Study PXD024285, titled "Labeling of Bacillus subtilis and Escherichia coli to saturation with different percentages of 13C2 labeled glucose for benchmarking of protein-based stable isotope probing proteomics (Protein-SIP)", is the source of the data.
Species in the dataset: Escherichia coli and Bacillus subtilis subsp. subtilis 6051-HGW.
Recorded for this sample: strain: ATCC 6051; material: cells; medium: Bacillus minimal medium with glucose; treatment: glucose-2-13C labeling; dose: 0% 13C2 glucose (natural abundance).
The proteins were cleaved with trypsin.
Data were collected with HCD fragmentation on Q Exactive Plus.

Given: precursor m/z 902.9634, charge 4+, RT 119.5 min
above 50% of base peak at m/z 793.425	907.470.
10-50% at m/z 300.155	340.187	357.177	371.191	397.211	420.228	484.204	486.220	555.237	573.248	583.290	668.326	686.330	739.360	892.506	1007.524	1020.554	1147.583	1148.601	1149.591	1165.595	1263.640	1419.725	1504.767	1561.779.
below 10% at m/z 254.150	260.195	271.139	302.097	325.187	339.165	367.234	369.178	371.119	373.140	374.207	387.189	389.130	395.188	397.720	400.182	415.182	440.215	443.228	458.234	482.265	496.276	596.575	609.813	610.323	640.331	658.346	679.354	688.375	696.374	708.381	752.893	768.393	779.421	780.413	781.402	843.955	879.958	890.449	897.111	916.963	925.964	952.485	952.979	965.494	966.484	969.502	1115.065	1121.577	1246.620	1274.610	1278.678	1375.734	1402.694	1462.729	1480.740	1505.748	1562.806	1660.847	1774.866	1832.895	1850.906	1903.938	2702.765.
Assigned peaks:
ion	m/z
y2 +LK	260.20
y3 +C[Carbamidomethyl]	420.23
y4 +Y	583.29
y5 +L	696.37
y6 +P	793.43
y6^2	397.21
y7 +N	907.47
y8 +L	1020.55
y9 +E	1149.59
y10 +N	1263.64
y12 +GV	1419.73
y15^2 +PLE	879.96
b3 +ALD	300.16
b4 +A	371.19
b5 +D	486.22
b6 +S	573.25
b7 +I	686.33
b18	1850.91
b18^2	925.96
y5-NH3	679.35
y7-NH3	890.45
y10-NH3	1246.62
y12-NH3	1402.69
b6-H2O	555.24
b7-H2O	668.33
b15-H2O^2	780.41
b18-H2O	1832.90
b18-H2O^2	916.96
b19-H2O^2	965.49
b22-H2O^2	1115.07
b29-H2O^2	1504.77
internal GVN	271.14
internal DAD	302.10
internal LNP	325.19
internal NEL-H2O	339.17
internal PLE	340.19
internal NEL	357.18
internal PLY	374.21
internal ADSI	387.19
internal DADS	389.13
internal EGVN	400.18
internal LDAD	415.18
internal PLEGV	496.28
internal PVNFLH	708.38
Putative IDs:
1) ALDADSIPVNFLHAIDGTPLEGVNELNPLYC[Carbamidomethyl]LK 0.99
Modified residues: carbamidomethylation on C31
Monoisotopic mass: 3607.8232 Da
Share of listed intensity explained: 70%
Cleavages seen: 16 of 32
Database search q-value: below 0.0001
Protein: Biotin synthase (bioB, P53557)
Location: 224-256